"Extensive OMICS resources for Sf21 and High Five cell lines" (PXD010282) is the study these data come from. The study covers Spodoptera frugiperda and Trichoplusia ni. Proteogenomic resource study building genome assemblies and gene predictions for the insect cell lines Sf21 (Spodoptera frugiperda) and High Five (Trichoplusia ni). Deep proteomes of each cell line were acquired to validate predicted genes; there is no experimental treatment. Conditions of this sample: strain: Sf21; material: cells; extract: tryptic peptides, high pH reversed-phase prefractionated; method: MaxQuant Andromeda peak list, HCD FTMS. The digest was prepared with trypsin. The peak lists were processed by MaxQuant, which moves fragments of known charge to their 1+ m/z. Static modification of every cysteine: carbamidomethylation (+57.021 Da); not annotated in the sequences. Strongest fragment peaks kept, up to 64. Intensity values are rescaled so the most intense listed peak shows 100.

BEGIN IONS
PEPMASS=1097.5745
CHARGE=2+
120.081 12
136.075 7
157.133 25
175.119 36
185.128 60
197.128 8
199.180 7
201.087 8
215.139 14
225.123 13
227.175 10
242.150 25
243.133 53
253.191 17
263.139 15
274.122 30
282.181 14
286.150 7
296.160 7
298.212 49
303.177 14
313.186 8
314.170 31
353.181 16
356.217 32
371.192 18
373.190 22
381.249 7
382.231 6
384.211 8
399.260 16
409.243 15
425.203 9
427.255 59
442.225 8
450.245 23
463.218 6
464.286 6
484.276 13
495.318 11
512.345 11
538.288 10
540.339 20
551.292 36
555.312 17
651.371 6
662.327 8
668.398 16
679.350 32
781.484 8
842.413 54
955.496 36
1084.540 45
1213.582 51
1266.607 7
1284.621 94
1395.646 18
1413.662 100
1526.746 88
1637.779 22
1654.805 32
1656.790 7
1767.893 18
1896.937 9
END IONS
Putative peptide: ALLELQLEAEELYQTFQR
Confidence: firm
Precursor mass error: +1.2 ppm
Matched intensity: 86%
Bonds covered: 16 of 17
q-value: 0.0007
Observed mass: 2193.134 Da
Peak identities: {"F immonium": 120.081, "Y immonium": 136.075, "a2": 157.133, "y1": 175.119, "b2": 185.128, "int. LL-CO": 199.180, "int. EA": 201.087, "int. LE-CO": 215.139, "int. LE-H2O": 225.123, "int. LL": 227.175, "int. LQ": 242.150, "int. LE": 243.133, "y2-NH3": 286.150, "int. LEA-H2O": 296.160, "b3": 298.212, "y2": 303.177, "int. LEA": 314.170, "int. ELQ-H2O": 353.181, "int. LLE": 356.217, "int. ELQ": 371.192, "a4": 399.260, "b4-H2O": 409.243, "b4": 427.255, "y3": 450.245, "int. LELQ": 484.276, "a5": 512.345, "b5": 540.339, "y4": 551.292, "b6-NH3": 651.371, "y5-NH3": 662.327, "b6": 668.398, "y5": 679.350, "b7": 781.484, "y6": 842.413, "y7": 955.496, "y8": 1084.540, "y9": 1213.582, "y10-H2O": 1266.607, "y10": 1284.621, "y11-H2O": 1395.646, "y11": 1413.662, "y12": 1526.746, "y13-NH3": 1637.779, "y13": 1654.805, "y14": 1767.893, "y15": 1896.937}